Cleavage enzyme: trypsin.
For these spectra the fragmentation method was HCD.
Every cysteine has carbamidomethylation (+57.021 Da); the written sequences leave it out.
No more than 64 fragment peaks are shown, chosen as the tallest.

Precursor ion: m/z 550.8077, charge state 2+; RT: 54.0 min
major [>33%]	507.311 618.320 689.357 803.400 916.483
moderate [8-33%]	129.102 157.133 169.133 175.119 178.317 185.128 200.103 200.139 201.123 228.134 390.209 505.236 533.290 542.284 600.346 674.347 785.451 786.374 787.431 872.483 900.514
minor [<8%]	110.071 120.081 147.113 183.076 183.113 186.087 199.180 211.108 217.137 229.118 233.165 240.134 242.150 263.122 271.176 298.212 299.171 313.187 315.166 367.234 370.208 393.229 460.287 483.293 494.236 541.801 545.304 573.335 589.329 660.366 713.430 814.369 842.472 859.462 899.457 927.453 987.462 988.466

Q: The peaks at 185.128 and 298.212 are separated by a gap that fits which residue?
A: Here the gap is 113.084, a match for leucine or isoleucine (L/I) with its residue mass of 113.084.

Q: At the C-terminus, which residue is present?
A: Arginine, written R.

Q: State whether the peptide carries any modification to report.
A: No reportable modification.

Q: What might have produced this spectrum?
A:
- ALINALDSQR, almost certain, 99%

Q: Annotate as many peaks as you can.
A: y7 803.400, y8 916.483, y6 689.357, y5 618.320, a2 157.133, b2 185.128, internal IN 228.134, y4 505.236, internal IN-CO 200.139, y3 390.209, y1 175.119, y7-NH3 786.374, internal LD-CO 201.123, y8-NH3 899.457, internal INA 299.171, b3 298.212, precursor-H2O^2 541.801, b5 483.293, internal LD 229.118, internal NA 186.087

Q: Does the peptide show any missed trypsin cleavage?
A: No site was missed.